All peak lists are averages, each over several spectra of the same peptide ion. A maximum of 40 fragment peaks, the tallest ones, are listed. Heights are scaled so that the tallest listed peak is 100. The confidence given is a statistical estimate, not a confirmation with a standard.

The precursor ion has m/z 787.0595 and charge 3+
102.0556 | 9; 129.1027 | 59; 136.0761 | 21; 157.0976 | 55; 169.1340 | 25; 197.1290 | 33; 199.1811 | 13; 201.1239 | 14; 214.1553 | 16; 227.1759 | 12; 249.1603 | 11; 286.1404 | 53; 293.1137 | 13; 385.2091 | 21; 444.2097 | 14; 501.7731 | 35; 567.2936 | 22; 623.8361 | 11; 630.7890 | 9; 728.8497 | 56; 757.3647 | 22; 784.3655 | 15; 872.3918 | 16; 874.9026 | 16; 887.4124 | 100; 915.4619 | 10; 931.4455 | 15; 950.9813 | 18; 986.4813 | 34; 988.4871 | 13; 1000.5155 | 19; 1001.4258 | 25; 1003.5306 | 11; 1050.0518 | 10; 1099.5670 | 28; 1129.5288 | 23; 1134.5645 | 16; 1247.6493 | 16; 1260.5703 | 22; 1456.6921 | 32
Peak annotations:
102.0556 → immonium E
129.1027 → a(2)
136.0761 → immonium Y
157.0976 → b(2)
169.1340 → int(PV-CO)
197.1290 → int(PV)
199.1811 → int(LI-CO)
227.1759 → int(LI)
286.1404 → b(3)
293.1137 → int(YE)
385.2091 → b(4)
630.7890 → y(10) 2+
728.8497 → y(12) 2+
757.3647 → y(6)
784.3655 → y(13)-H2O 2+
872.3918 → y(7)
874.9026 → y(14) 2+
931.4455 → y(15) 2+
1001.4258 → y(8)
1129.5288 → y(9)
1260.5703 → y(10)
1456.6921 → y(12)
What it could be:
* GVEVLIYEPVMKEDSFFNSR (favoured, 80%)
* GVEVIIYEPVMKEDSFFNSR (outside chance, 15%)

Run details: The sample comes from Escherichia coli. The method of fragmentation was HCD.